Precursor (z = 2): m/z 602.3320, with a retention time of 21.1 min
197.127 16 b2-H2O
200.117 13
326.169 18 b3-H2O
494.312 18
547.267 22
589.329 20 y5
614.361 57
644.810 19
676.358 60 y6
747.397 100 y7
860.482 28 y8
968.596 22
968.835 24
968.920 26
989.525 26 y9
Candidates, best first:
1. LTEIASSLQNK (near certain, 99%)
Modifications: none; Chemical formula: C51H90N14O19; Explained intensity: 57%; Cleavages seen: 5 of 10; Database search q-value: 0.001; Observed mass: 1202.649 Da; Order not fixed by the main ion series: L1-T2, S7-K11

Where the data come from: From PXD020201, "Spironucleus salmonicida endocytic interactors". The sample material stems from Spironucleus salmonicida. The sample was digested using trypsin. Data acquired on Orbitrap Fusion Lumos.